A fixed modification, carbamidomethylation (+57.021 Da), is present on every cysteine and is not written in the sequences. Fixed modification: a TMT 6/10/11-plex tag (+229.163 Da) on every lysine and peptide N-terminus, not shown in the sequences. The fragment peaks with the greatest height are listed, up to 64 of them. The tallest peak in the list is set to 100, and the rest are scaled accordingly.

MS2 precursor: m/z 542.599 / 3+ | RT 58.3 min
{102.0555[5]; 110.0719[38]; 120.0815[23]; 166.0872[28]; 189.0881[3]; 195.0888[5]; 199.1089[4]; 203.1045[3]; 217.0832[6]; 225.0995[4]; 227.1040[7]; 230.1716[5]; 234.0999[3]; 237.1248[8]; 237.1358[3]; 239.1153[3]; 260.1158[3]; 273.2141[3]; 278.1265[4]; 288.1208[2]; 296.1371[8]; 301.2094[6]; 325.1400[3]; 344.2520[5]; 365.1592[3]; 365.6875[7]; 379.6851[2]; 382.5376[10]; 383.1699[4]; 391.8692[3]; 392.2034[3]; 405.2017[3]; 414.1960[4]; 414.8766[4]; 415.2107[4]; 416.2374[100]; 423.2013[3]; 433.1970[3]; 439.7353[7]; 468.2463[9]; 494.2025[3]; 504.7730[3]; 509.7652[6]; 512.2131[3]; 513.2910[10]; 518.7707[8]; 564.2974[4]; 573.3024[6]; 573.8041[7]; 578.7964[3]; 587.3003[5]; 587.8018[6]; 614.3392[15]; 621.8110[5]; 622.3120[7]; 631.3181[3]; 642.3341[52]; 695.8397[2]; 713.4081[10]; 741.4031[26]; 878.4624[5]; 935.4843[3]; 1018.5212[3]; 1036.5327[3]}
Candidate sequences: {"ADPEVHGTHSEAF": "99%"}
Molecular formula: C68[13C]4H105N18[15N]O24
Explained intensity: 83%
Protein match: Phosphoenolpyruvate carboxykinase (ATP) (pckA, B8FZX0)
Location: 149-161
Organism: Desulfitobacterium hafniense
Measured neutral mass: 1624.775 Da
Residues the ladder does not order: S10-E11
Assigned peaks: Imm-E (102.06), Imm-H (110.07), Imm-F (120.08), y1 (166.09), internal SE-CO (189.09), internal HG (195.09), internal PE-CO (199.11), internal SE (217.08), internal HS (225.10), internal PE (227.10), cleaved tag (230.17), y2 (237.12), internal VH (237.14), internal TH (239.12), a1 (273.21), internal HGT-H2O (278.13), internal SEA (288.12), internal HGT (296.14), b1 (301.21), internal GTHS (383.17), b2 (416.24), internal EVHG (423.20), internal HGTH (433.20), b6 2+ (439.74), b7 2+ (468.25), b8-H2O 2+ (509.77), b3 (513.29), b8 2+ (518.77), b9 2+ (587.30), b9 2+ 13C (587.80), a4 (614.34), b10-H2O 2+ (621.81), b10-H2O 2+ 13C (622.31), b4 (642.33), a5 (713.41), b5 (741.40), b6 (878.46), b7 (935.48), b8-H2O (1018.52), b8 (1036.53)

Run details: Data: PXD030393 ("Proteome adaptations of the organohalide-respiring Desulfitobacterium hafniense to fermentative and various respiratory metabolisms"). Sample species: Desulfitobacterium hafniense DCB-2. Sample details: strain: DCB-2; material: cells; extract: OFF-Gel peptide fraction; fraction: 02. Protease for the digest: trypsin. Measured on Orbitrap Fusion Lumos (HCD).